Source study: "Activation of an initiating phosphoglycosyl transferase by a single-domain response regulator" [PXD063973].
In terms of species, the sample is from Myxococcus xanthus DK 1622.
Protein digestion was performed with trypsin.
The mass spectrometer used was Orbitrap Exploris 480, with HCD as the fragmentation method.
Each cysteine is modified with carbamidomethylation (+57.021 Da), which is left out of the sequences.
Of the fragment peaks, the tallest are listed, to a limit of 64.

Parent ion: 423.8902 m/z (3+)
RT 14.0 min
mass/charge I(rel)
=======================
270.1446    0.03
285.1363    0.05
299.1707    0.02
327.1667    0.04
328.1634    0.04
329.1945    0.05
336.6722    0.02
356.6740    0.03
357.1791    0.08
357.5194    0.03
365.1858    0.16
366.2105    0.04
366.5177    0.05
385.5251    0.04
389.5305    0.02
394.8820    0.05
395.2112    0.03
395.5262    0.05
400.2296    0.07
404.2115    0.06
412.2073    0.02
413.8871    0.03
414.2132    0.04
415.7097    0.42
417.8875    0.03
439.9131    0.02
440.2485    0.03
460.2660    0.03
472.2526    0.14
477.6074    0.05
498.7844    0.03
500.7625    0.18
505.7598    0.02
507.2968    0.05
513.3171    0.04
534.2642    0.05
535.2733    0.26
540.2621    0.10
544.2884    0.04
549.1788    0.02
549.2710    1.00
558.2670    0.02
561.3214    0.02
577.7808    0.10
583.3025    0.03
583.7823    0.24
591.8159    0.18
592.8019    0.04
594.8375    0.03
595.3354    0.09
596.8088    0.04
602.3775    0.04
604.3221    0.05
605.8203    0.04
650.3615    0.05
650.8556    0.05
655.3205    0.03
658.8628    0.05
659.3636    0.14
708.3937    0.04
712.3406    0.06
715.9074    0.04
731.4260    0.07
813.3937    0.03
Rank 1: SLS(-h2o)GLTGPDRER
Conf.: 90%
Elemental formula: C52H88N18O19; Theoretical neutral mass: 1268.6473 Da; Explained intensity: 36%; Bonds covered: 8 of 11; Protein's organism: Myxococcus xanthus; Order not fixed by the main ion series: P8-D9, R10-R12
Peak labels: 270.1446 (b3), 299.1707 (a4), 327.1667 (b4), 328.1634 (y5-NH3 2+), 336.6722 (y5 2+), 356.6740 (y6-NH3 2+), 365.1858 (y6 2+), 394.8820 (y11 3+), 415.7097 (y7 2+), 417.8875 (parent-H2O 3+), 440.2485 (b5), 460.2660 (y3), 472.2526 (y8 2+), 500.7625 (y9 2+), 535.2733 (y10 2+), 558.2670 (y4-NH3), 583.3025 (y11-NH3 2+), 591.8159 (y11 2+), 655.3205 (y5-NH3), 712.3406 (y6-NH3)